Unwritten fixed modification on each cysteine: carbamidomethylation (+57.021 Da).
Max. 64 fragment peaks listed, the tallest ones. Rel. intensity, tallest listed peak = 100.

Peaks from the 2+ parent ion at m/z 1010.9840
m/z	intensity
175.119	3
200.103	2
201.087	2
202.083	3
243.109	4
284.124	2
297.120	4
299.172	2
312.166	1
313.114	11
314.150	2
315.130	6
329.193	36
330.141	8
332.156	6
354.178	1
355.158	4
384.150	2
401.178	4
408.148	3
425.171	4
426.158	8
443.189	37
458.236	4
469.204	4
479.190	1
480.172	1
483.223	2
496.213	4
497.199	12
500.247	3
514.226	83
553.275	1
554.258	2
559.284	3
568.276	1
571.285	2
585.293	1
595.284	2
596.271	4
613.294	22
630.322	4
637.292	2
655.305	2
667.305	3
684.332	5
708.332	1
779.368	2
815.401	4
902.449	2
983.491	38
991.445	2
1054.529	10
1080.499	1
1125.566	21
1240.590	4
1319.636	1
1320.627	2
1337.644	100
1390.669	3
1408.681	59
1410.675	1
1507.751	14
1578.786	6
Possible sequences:
1. [Acetyl]-ASNQAVAPDAAPAGQATEPGR, 99%
Mass error: -3.7 ppm
Share of listed intensity explained: 89%
Bond coverage: 16 of 20
Protein's organism: Sordaria macrospora
Observed mass: 2019.953 Da
Order taken from the database: A1-S2, P12-A13, G14-Q15, P19-G20
Assigned peaks: 1337.644 (y14); 514.226 (b5); 1408.681 (y15); 983.491 (y10); 443.189 (b4); 329.193 (y3); 613.294 (b6); 1125.566 (y12); 1507.751 (y16); 497.199 (b5-NH3); 1054.529 (y11); 330.141 (internal-SNQ); 426.158 (b4-NH3); 315.130 (b3); 1578.786 (y17); 684.332 (b7); 297.120 (b3-H2O); 496.213 (b5-H2O); 596.271 (b6-NH3); 1240.590 (y13); 243.109 (internal-NQ); 815.401 (y8); 630.322 (y6); 401.178 (internal-SNQA); 458.236 (y4); 1390.669 (y15-H2O); 559.284 (y5); 175.119 (y1); 202.083 (internal-SN); 667.305 (b7-NH3); 1320.627 (y14-NH3); 299.172 (internal-QAV); 284.124 (internal-APD); 200.103 (internal-QA); 595.284 (b6-H2O); 201.087 (b2); 354.178 (internal-PAGQ); 312.166 (y3-NH3); 1319.636 (y14-H2O)

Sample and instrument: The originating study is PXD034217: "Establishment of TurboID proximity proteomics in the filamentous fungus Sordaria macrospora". The sample was taken from Sordaria macrospora. The study establishes TurboID-based proximity labeling (BioID) in the filamentous fungus Sordaria macrospora, using the STRIPAK complex interactor SCI1 as bait. Four biological replicates of a deletion strain complemented with SCI1-TurboID and four of a control strain expressing free TurboID were biotin-boosted, and biotinylated proteins were affinity-enriched and quantified label-free. Recorded for this sample: material: mycelium; medium: Sordaria Westergaard's medium with 50 nM biotin and 40 mg/L arginine; time: 4 days growth; treatment: biotin boost 10 µM, 30 min; extract: biotin affinity purification (Strep-Tactin). Digested with trypsin. Note that the instrument was Q Exactive HF. Where isotope peaks gave a fragment's charge, it was converted to its singly charged m/z.